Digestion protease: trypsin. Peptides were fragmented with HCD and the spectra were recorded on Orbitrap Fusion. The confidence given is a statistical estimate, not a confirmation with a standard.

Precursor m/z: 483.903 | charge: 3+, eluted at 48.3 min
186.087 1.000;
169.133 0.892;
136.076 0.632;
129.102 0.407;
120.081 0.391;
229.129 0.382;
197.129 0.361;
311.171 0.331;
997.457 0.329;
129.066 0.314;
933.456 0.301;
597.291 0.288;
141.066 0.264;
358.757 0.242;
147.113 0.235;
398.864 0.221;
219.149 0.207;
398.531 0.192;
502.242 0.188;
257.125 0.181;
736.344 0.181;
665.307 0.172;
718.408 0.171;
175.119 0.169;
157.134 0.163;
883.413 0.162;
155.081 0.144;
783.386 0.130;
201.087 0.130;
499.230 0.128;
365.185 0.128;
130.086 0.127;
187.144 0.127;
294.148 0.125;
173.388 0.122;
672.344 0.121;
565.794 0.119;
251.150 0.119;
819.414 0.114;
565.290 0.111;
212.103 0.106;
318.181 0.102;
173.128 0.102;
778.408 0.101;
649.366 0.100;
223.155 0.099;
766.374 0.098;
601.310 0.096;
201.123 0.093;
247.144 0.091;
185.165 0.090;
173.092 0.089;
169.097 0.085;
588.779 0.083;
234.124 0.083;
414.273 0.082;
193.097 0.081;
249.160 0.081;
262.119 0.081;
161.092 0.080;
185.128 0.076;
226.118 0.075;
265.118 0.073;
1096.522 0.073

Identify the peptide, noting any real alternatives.
  AGGAPVNFAYHAM[+15.9949]K	0.99

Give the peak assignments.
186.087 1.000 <b3>;
169.133 0.892 <unassigned>;
136.076 0.632 <Imm-Y>;
129.102 0.407 <y1-H2O>;
120.081 0.391 <Imm-F>;
229.129 0.382 <a4>;
197.129 0.361 <unassigned>;
311.171 0.331 <int. PVN>;
997.457 0.329 <y8>;
129.066 0.314 <b2>;
933.456 0.301 <y8-CH4SO>;
597.291 0.288 <y10²⁺>;
141.066 0.264 <unassigned>;
358.757 0.242 <unassigned>;
147.113 0.235 <y1>;
398.864 0.221 <unassigned>;
219.149 0.207 <unassigned>;
398.531 0.192 <unassigned>;
502.242 0.188 <y4>;
257.125 0.181 <b4>;
736.344 0.181 <y6>;
665.307 0.172 <y5>;
718.408 0.171 <unassigned>;
175.119 0.169 <unassigned>;
157.134 0.163 <unassigned>;
883.413 0.162 <y7>;
155.081 0.144 <unassigned>;
783.386 0.130 <unassigned>;
201.087 0.130 <unassigned>;
499.230 0.128 <y8²⁺>;
365.185 0.128 <y3>;
130.086 0.127 <y1-NH3>;
187.144 0.127 <unassigned>;
294.148 0.125 <y2>;
173.388 0.122 <unassigned>;
672.344 0.121 <y6-CH4SO>;
565.794 0.119 <y10-CH4SO²⁺ isotope>;
251.150 0.119 <unassigned>;
819.414 0.114 <y7-CH4SO>;
565.290 0.111 <y10-CH4SO²⁺>;
212.103 0.106 <unassigned>;
318.181 0.102 <unassigned>;
173.128 0.102 <unassigned>;
778.408 0.101 <unassigned>;
649.366 0.100 <unassigned>;
223.155 0.099 <unassigned>;
766.374 0.098 <unassigned>;
601.310 0.096 <y5-CH4SO>;
201.123 0.093 <unassigned>;
247.144 0.091 <unassigned>;
185.165 0.090 <unassigned>;
173.092 0.089 <unassigned>;
169.097 0.085 <unassigned>;
588.779 0.083 <y10-NH3²⁺>;
234.124 0.083 <unassigned>;
414.273 0.082 <unassigned>;
193.097 0.081 <unassigned>;
249.160 0.081 <unassigned>;
262.119 0.081 <unassigned>;
161.092 0.080 <unassigned>;
185.128 0.076 <unassigned>;
226.118 0.075 <int. GAP>;
265.118 0.073 <unassigned>;
1096.522 0.073 <y9>

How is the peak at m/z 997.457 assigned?
m/z 997.457 is labelled y8, which refers to the last 8 residues (NFAYHAMK), charge 1+.

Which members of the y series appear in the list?
y1, y2, y3, y4, y5, y6, y7, y8, y9 and y10.